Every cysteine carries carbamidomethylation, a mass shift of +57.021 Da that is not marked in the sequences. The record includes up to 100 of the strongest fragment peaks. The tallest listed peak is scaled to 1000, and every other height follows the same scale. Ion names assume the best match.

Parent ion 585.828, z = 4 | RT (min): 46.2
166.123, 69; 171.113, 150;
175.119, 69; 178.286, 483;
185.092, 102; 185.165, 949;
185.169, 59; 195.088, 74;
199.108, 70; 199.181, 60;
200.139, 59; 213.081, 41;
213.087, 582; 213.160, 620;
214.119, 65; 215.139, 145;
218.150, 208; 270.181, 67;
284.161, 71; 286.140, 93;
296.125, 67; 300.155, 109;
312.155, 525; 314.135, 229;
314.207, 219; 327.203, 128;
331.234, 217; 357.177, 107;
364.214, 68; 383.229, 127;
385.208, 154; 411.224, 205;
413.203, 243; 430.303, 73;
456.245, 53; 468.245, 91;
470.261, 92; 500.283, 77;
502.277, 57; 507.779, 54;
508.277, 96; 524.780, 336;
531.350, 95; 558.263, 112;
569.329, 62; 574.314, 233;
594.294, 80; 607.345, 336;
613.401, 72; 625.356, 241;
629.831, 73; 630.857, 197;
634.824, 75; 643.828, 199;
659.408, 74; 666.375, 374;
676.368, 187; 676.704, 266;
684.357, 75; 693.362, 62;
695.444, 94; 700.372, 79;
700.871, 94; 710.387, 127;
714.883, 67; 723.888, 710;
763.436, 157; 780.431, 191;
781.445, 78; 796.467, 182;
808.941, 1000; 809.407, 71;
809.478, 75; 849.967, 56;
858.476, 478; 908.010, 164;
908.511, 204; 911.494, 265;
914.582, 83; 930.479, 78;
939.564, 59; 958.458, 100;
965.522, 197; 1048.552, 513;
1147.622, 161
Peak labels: 218.150 (y2), 331.234 (y3), 166.123 (y3++), 430.303 (y4), 531.350 (y5), 659.408 (y6), 796.467 (y7), 911.494 (y8), 1048.552 (y9), 524.780 (y9++), 1147.622 (y10), 574.314 (y10++), 630.857 (y11++), 666.375 (y12++), 723.888 (y13++), 780.431 (y14++), 808.941 (y15++), 858.476 (y16++), 908.010 (y17++), 965.522 (y18++), 676.368 (y19+++), 213.160 (b2), 314.207 (b3), 625.356 (b6), 781.445 (b8), 200.139 (y2-H2O), 714.883 (y13-H2O++), 849.967 (y16-NH3++), 508.277 (b5-H2O), 607.345 (b6-H2O), 763.436 (b8-H2O), 185.165 (a2), 171.113 (int GI), 185.092 (int PD-CO), 199.108 (int TP), 213.087 (int PD), 215.139 (int LT), 270.181 (int VGI), 286.140 (int GID), 296.125 (int TPD-H2O), 300.155 (int IDA), 312.155 (int PDV), 314.135 (int TPD), 357.177 (int GIDA), 385.208 (int VGID), 411.224 (int PDVV), 413.203 (int TPDV), 468.245 (int PDVVG), 676.704 (y19+++ isotope), 908.511 (y17++ isotope)
ID: VLTPDVVGIDALVHDHQTVLAK 99%
Modifications: none
Formula: C105H174N28O32
Protein: Replication restart protein DnaT (dnaT, Q8XB55)
Position in protein: 5-26
Taxon: Escherichia coli
Precursor neutral mass: 2339.283 Da
Residues the ladder does not order: V1-L2, A21-K22

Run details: Sampled organism(s): Escherichia coli. Sample conditions: run type: fraction series; strain: K12; material: affinity pull-down eluate from cell lysate; genotype: SPA-tagged nusG; treatment: anti-FLAG pull-down, bait NusG; extract: sulfo-SDA crosslinked tryptic peptides, peptide size exclusion fraction; fraction: SEC fraction 07. Digestion of the proteins employed trypsin. Data were collected on Orbitrap Fusion Lumos.